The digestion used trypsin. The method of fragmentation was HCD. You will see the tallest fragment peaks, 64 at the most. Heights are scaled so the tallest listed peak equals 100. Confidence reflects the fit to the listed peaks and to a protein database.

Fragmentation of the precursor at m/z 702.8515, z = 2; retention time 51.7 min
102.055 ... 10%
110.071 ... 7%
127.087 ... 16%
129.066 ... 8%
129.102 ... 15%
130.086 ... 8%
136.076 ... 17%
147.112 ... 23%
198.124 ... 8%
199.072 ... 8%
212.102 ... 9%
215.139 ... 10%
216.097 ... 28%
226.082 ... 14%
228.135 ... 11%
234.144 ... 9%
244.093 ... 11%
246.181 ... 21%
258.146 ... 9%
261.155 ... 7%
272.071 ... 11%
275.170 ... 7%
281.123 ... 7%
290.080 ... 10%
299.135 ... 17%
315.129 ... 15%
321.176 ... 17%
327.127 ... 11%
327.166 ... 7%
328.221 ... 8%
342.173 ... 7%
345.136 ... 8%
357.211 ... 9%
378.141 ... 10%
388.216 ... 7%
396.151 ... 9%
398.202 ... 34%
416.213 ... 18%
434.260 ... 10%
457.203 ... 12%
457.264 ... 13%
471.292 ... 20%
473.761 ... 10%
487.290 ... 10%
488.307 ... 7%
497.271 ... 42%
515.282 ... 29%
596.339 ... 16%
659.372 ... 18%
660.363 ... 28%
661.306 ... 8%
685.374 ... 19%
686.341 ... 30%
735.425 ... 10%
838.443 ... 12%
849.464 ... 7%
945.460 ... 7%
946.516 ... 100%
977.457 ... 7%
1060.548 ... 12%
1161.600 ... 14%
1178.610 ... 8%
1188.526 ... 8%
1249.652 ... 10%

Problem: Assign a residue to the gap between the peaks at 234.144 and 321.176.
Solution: Gap 87.032: serine (S), residue mass 87.032.

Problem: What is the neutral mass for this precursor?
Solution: Neutral mass: 1403.688 Da; formula: (m/z − 1.00728) × 2.

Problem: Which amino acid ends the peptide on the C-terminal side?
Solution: The residue is lysine (K).

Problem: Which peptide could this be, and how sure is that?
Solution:
1. ENTNPNSTLLSSK: 99%

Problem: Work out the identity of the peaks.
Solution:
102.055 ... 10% a1
110.071 ... 7% ?
127.087 ... 16% ?
129.066 ... 8% ?
129.102 ... 15% y1-H2O
130.086 ... 8% y1-NH3
136.076 ... 17% ?
147.112 ... 23% y1
198.124 ... 8% ?
199.072 ... 8% ?
212.102 ... 9% ?
215.139 ... 10% ?
216.097 ... 28% a2
226.082 ... 14% b2-H2O
228.135 ... 11% ?
234.144 ... 9% y2
244.093 ... 11% b2
246.181 ... 21% ?
258.146 ... 9% ?
261.155 ... 7% ?
272.071 ... 11% ?
275.170 ... 7% ?
281.123 ... 7% internal PNS-H2O
290.080 ... 10% ?
299.135 ... 17% internal PNS
315.129 ... 15% ?
321.176 ... 17% y3
327.127 ... 11% b3-H2O
327.166 ... 7% ?
328.221 ... 8% internal TLL
342.173 ... 7% ?
345.136 ... 8% b3
357.211 ... 9% ?
378.141 ... 10% ?
388.216 ... 7% ?
396.151 ... 9% ?
398.202 ... 34% ?
416.213 ... 18% internal NSTL
434.260 ... 10% y4
457.203 ... 12% ?
457.264 ... 13% ?
471.292 ... 20% ?
473.761 ... 10% y9++
487.290 ... 10% ?
488.307 ... 7% ?
497.271 ... 42% ?
515.282 ... 29% ?
596.339 ... 16% ?
659.372 ... 18% ?
660.363 ... 28% ?
661.306 ... 8% ?
685.374 ... 19% ?
686.341 ... 30% ?
735.425 ... 10% y7
838.443 ... 12% ?
849.464 ... 7% y8
945.460 ... 7% ?
946.516 ... 100% y9
977.457 ... 7% ?
1060.548 ... 12% y10
1161.600 ... 14% y11
1178.610 ... 8% ?
1188.526 ... 8% ?
1249.652 ... 10% ?

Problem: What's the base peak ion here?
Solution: The peak at m/z 946.516 belongs to y9, i.e. the last 9 residues (PNSTLLSSK), charge 1+.